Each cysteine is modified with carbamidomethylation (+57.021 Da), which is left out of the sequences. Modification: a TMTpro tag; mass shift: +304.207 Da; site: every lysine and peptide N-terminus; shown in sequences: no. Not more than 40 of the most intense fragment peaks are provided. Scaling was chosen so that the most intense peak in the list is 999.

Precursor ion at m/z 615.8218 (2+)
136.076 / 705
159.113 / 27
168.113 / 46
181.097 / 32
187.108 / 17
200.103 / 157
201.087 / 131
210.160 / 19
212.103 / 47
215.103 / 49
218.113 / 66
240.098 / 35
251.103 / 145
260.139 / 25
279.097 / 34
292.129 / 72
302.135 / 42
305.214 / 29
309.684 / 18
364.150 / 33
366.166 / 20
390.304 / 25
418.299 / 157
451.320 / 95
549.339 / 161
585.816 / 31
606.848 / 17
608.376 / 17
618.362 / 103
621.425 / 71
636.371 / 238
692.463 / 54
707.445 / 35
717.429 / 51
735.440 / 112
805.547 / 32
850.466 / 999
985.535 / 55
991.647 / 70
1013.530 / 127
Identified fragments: 136.076 Y immonium; 159.113 SV-CO internal; 187.108 SV internal; 200.103 y2-H2O; 201.087 y2-NH3; 215.103 VD internal; 218.113 y2; 251.103 DY-CO internal; 279.097 DY internal; 292.129 YQ internal; 302.135 SVD internal; 305.214 intact tag; 364.150 y3-NH3; 390.304 a1; 418.299 b1; 549.339 b2; 608.376 a3; 618.362 b3-H2O; 636.371 b3; 707.445 a4; 717.429 b4-H2O; 735.440 b4; 850.466 b5; 985.535 a6; 1013.530 b6
First choice: IMSVDYQA
Match probability: 99%
Competing matches: nothing close
PTMs: only the fixed ones
Elemental formula: C48[13C]7H88N10[15N]2O17S
Error: +0.3 ppm
From protein: Guanine nucleotide exchange protein SMCR8 (Smcr8, Q3UMB5)
Position in protein: 94-101
Neutral mass: 1229.629 Da
Order taken from the database: Q7-A8

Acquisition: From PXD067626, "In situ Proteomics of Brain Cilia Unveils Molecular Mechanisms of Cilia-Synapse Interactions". Species of origin: Mus musculus. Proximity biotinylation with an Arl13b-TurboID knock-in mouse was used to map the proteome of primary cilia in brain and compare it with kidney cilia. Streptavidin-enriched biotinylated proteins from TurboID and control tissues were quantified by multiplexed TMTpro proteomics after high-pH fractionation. Conditions of this sample: extract: streptavidin-enriched biotinylated proteins; fraction: fraction 4. The digesting enzyme was trypsin. Fragmentation technique: HCD.